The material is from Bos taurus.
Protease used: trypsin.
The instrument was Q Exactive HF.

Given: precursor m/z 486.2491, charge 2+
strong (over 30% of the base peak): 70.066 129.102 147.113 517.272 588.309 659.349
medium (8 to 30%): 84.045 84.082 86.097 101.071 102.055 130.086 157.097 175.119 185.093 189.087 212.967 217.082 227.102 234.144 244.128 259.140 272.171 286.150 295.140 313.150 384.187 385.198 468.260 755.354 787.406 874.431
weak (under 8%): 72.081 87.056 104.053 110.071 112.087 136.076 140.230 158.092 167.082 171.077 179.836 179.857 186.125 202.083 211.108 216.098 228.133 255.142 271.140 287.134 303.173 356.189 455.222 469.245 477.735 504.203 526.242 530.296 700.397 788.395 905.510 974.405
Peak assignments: 70.066 imm P | 84.045 imm Q-NH3 | 101.071 imm Q | 112.087 imm R-NH3 | 157.097 a(2) | 158.092 y(1)-NH3 | 167.082 b(2)-H2O | 171.077 int ST-H2O | 175.119 y(1) | 185.093 b(2) | 189.087 int ST | 216.098 int SQ | 259.140 y(5)++ | 271.140 int QAA | 287.134 int SQA | 295.140 b(3)-H2O | 313.150 b(3) | 384.187 b(4) | 385.198 y(8)-H2O++ | 455.222 b(5) | 477.735 parent-NH3++ | 517.272 y(5) | 588.309 y(6) | 659.349 y(7) | 787.406 y(8) | 874.431 y(9)
Proposed peptides:
- PSQAAPSTGR, 0.99
Mods: none
Protein's organism: Bos taurus
Neutral mass: 970.484 Da